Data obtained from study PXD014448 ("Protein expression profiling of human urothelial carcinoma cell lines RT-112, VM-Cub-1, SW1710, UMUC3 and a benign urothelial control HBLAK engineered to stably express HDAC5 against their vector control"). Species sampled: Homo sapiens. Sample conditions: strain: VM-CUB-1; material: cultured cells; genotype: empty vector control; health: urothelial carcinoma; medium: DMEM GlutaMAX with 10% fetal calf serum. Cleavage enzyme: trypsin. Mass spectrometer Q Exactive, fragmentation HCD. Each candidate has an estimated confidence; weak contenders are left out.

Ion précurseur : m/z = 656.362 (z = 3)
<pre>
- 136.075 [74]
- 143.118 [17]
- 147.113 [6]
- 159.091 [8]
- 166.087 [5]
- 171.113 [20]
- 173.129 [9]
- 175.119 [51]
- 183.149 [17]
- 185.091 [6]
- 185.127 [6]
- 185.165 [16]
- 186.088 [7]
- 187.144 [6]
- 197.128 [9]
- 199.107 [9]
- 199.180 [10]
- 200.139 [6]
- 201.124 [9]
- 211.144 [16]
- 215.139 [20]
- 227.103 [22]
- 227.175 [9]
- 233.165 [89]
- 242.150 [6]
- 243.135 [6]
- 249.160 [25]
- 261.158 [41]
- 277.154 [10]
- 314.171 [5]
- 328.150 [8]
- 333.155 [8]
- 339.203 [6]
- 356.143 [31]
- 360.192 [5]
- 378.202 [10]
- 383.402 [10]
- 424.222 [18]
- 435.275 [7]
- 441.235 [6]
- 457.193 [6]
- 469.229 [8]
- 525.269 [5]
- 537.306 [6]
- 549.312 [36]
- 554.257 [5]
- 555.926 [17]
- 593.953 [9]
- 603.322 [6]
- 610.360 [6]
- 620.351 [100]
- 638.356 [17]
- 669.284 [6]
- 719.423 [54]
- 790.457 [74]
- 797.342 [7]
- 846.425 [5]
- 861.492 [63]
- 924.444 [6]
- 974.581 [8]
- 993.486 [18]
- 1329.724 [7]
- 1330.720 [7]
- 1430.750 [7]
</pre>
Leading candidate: FIYITPEELAAVANFIR [secure, 99%]
Modified residues: none
Explained intensity: 83%
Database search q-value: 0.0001
Species: Homo sapiens
Observed mass: 1966.064 Da
Order not fixed by the main ion series: F1-I2, P6-E8, F15-I16
Identified fragments:
<pre>
- 136.075 [74] "immonium Y"
- 143.118 [17] "internal AV-CO"
- 147.113 [6] "n/a"
- 159.091 [8] "n/a"
- 166.087 [5] "n/a"
- 171.113 [20] "internal AV"
- 173.129 [9] "n/a"
- 175.119 [51] "y1"
- 183.149 [17] "n/a"
- 185.091 [6] "n/a"
- 185.127 [6] "internal LA"
- 185.165 [16] "n/a"
- 186.088 [7] "internal AN"
- 187.144 [6] "internal IT-CO"
- 197.128 [9] "internal IT-H2O"
- 199.107 [9] "internal TP"
- 199.180 [10] "n/a"
- 200.139 [6] "n/a"
- 201.124 [9] "n/a"
- 211.144 [16] "n/a"
- 215.139 [20] "internal IT"
- 227.103 [22] "internal PE"
- 227.175 [9] "n/a"
- 233.165 [89] "a2"
- 242.150 [6] "internal AAV"
- 243.135 [6] "internal EL"
- 249.160 [25] "internal IY-CO"
- 261.158 [41] "b2"
- 277.154 [10] "internal IY"
- 314.171 [5] "internal ELA"
- 328.150 [8] "internal TPE"
- 333.155 [8] "internal ANF"
- 339.203 [6] "n/a"
- 356.143 [31] "internal PEE"
- 360.192 [5] "internal YIT-H2O"
- 378.202 [10] "internal YIT"
- 383.402 [10] "n/a"
- 424.222 [18] "b3"
- 435.275 [7] "y3"
- 441.235 [6] "internal ITPE"
- 457.193 [6] "internal TPEE"
- 469.229 [8] "internal PEEL"
- 525.269 [5] "n/a"
- 537.306 [6] "b4"
- 549.312 [36] "y4"
- 554.257 [5] "n/a"
- 555.926 [17] "n/a"
- 593.953 [9] "n/a"
- 603.322 [6] "y5-NH3"
- 610.360 [6] "a5"
- 620.351 [100] "y5"
- 638.356 [17] "b5"
- 669.284 [6] "n/a"
- 719.423 [54] "y6"
- 790.457 [74] "y7"
- 797.342 [7] "n/a"
- 846.425 [5] "b7-H2O"
- 861.492 [63] "y8"
- 924.444 [6] "n/a"
- 974.581 [8] "y9"
- 993.486 [18] "b8"
- 1329.724 [7] "y12"
- 1330.720 [7] "y12 iso1"
- 1430.750 [7] "y13"
</pre>